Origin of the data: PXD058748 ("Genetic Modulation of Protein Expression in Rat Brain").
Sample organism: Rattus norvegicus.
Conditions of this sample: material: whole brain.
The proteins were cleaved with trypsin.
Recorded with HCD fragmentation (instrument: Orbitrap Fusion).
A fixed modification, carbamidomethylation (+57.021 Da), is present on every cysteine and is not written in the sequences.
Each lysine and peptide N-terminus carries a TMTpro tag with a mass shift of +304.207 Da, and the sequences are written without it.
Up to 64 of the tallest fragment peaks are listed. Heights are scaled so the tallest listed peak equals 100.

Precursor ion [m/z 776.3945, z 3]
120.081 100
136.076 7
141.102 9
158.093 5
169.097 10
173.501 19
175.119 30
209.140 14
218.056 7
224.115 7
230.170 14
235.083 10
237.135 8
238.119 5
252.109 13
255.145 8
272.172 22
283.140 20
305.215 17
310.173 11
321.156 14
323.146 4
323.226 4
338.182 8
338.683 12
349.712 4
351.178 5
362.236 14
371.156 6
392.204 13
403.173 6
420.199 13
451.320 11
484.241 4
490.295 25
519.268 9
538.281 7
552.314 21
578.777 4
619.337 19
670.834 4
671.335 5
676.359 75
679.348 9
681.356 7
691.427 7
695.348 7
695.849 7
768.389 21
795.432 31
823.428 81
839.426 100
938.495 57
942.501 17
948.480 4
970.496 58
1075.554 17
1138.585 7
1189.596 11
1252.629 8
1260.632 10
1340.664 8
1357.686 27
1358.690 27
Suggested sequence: GQEGFFPANHVASETLYR - 99%
Modified residues: only the fixed ones | Calculated mass: 2326.1667 Da | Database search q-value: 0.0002 | Protein: Jouberin (Ahi1, Q6DTM3) | Position in protein: 948-965 | Organism: Rattus norvegicus
Peak labels:
120.081 100 F immonium
136.076 7 Y immonium
141.102 9 internal-PA-CO
158.093 5 y1-NH3
169.097 10 internal-PA
173.501 19 unassigned
175.119 30 y1
209.140 14 internal-HV-CO
218.056 7 unassigned
224.115 7 internal-NH-CO
230.170 14 unassigned
235.083 10 unassigned
237.135 8 internal-HV
238.119 5 unassigned
252.109 13 internal-NH
255.145 8 unassigned
272.172 22 unassigned
283.140 20 internal-PAN
305.215 17 tag ion
310.173 11 unassigned
321.156 14 y2-NH3
323.146 4 internal-ANH
323.226 4 unassigned
338.182 8 y2
338.683 12 unassigned
349.712 4 unassigned
351.178 5 internal-NHV
362.236 14 b1
371.156 6 unassigned
392.204 13 unassigned
403.173 6 unassigned
420.199 13 internal-PANH
451.320 11 unassigned
484.241 4 unassigned
490.295 25 b2
519.268 9 internal-PANHV
538.281 7 y9++
552.314 21 y4
578.777 4 unassigned
619.337 19 b3
670.834 4 y12-NH3++
671.335 5 y12-NH3++ 13C
676.359 75 b4
679.348 9 y12++
681.356 7 y5
691.427 7 unassigned
695.348 7 b10++
695.849 7 b10++ 13C
768.389 21 y6
795.432 31 a5
823.428 81 b5
839.426 100 y7
938.495 57 y8
942.501 17 a6
948.480 4 unassigned
970.496 58 b6
1075.554 17 y9
1138.585 7 b8
1189.596 11 y10
1252.629 8 b9
1260.632 10 y11
1340.664 8 y12-NH3
1357.686 27 y12
1358.690 27 y12 13C